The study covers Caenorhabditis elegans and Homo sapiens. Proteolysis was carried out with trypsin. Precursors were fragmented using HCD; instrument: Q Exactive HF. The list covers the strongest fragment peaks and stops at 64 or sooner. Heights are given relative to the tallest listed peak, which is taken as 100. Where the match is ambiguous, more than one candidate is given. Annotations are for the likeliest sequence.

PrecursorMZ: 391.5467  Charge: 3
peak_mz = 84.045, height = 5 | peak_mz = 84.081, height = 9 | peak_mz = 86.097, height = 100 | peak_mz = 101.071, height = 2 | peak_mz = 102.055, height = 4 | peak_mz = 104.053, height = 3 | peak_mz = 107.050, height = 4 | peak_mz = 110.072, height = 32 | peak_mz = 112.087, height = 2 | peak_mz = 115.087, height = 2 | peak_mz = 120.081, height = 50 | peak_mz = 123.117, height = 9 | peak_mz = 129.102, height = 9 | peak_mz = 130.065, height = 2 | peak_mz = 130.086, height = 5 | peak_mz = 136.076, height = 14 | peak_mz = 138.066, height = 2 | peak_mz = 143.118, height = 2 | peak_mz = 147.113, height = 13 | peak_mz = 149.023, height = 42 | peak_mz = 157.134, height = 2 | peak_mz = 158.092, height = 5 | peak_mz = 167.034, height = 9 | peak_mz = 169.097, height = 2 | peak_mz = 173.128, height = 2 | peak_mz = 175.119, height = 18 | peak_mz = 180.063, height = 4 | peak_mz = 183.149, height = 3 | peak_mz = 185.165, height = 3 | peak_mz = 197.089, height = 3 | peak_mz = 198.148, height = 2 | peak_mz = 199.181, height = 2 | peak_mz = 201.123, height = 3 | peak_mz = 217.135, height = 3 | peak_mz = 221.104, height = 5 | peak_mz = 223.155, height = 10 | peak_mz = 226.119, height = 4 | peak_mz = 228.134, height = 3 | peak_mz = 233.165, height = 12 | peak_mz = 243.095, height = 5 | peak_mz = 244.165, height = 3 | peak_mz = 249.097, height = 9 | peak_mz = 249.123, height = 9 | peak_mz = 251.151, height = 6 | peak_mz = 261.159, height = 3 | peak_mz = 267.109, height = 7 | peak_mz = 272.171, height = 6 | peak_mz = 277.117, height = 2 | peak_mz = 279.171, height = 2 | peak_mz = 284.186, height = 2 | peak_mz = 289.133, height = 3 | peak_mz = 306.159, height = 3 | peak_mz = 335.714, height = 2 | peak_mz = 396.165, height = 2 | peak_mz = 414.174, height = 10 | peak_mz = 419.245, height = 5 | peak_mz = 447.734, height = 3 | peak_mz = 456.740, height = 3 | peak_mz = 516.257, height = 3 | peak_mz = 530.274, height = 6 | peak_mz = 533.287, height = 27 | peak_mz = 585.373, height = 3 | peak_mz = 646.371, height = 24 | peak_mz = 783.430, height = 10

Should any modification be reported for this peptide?
Nope.

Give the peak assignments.
175.119 y1, 306.159 y2, 419.245 y3, 533.287 y4, 646.371 y5, 783.430 y6, 456.740 y7²⁺, 530.274 y8²⁺, 261.159 b2, 158.092 y1-NH3, 289.133 y2-NH3, 516.257 y4-NH3, 447.734 y7-H2O²⁺, 233.165 a2, 223.155 int. HI-CO, 228.134 int. IN, 249.097 int. EH-H2O, 249.123 int. FE-CO, 251.151 int. HI, 267.109 int. EH, 277.117 int. FE, 396.165 int. FEH-H2O, 414.174 int. FEH, 84.045 Imm-E-H2O, 86.097 Imm-L/I, 102.055 Imm-E, 104.053 Imm-M, 110.072 Imm-H, 112.087 Imm-R-NH3, 120.081 Imm-F

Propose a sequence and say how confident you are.
IFEHINLMR
Posterior probability: 99%

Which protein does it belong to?
Intermediate filament protein ifp-1 (ifp-1, Q09501, Caenorhabditis elegans), residues 161 to 169.

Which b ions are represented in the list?
b2.

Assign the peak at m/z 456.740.
The peak at m/z 456.740 is assigned to y7²⁺, which represents the last 7 residues (EHINLMR), charge 2+.

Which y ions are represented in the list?
y1, y2, y3, y4, y5, y6, y7 and y8.